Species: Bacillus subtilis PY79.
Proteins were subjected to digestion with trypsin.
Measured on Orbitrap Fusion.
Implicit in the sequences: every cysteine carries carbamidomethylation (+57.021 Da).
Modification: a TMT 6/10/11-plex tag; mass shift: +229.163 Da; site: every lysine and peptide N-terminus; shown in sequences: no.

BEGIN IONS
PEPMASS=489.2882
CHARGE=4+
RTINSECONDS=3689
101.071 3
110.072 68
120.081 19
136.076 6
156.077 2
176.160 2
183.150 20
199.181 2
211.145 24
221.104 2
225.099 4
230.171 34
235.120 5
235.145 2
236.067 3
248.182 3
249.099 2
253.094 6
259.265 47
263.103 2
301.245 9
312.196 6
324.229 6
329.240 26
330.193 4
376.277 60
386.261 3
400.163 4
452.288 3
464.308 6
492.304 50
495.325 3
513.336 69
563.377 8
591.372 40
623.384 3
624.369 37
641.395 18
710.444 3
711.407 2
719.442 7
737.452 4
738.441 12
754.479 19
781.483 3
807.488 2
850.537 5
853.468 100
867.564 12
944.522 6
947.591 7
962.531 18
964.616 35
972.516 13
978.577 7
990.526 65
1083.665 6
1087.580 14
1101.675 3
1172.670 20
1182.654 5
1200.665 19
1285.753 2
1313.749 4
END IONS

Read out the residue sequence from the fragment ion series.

The neutral mass calculated from the precursor m/z 489.2882 and charge 4+ is 1953.124 Da.

The y series goes from the C-terminus, and its starting value is water plus a proton (19.018):
y1 376.277: +357.259 = K(+229.16)
y2 513.336: +137.059 = H
y3 641.395: +128.059 = Q
y4 754.479: +113.084 = L/I
y5 867.564: +113.085 = L/I
y6 964.616: +97.052 = P
y7 1101.675: +137.059 = H
Delta mass, final y ion to intact peptide (MH+): 852.46 = residues not identified by this step

b ions in order from the N-terminus, measured from a proton (1.007):
b1 329.240: +328.233 = V with the terminal +229.16
b2 492.304: +163.064 = Y
b3 591.372: +99.068 = V
b4 738.441: +147.069 = F
b5 853.468: +115.027 = D
b6 990.526: +137.058 = H
b7 1087.580: +97.054 = P
b8 1200.665: +113.085 = L/I
b9 1313.749: +113.084 = L/I
How far from the last b ion to MH+ minus water? 622.37 = residues not identified by this step

Record: peptide VYVFDHPLIQHK, matched; mass 1953.124 Da, calculated. Caveat: nothing in these steps tells L from I.

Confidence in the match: high
Ions assigned:
* 376.277 = y1
* 513.336 = y2
* 641.395 = y3
* 754.479 = y4
* 867.564 = y5
* 964.616 = y6
* 1101.675 = y7
* 329.240 = b1
* 492.304 = b2
* 591.372 = b3
* 738.441 = b4
* 853.468 = b5
* 990.526 = b6
* 1087.580 = b7
* 1200.665 = b8
* 1313.749 = b9
* 495.325 = y2-H2O
* 623.384 = y3-H2O
* 624.369 = y3-NH3
* 737.452 = y4-NH3
* 850.537 = y5-NH3
* 947.591 = y6-NH3
* 972.516 = b6-H2O
* 1182.654 = b8-H2O
* 301.245 = a1
* 464.308 = a2
* 563.377 = a3
* 710.444 = a4
* 962.531 = a6
* 1172.670 = a8
* 1285.753 = a9
* 183.150 = internal-PL-CO
* 211.145 = internal-PL
* 225.099 = internal-DH-CO
* 235.120 = internal-HP
* 253.094 = internal-DH
* 263.103 = internal-FD
* 324.229 = internal-PLI
* 400.163 = internal-FDH
* 452.288 = internal-PLIQ
* 101.071 = Q immonium
* 110.072 = H immonium
* 120.081 = F immonium
* 136.076 = Y immonium
* 230.171 = tag ion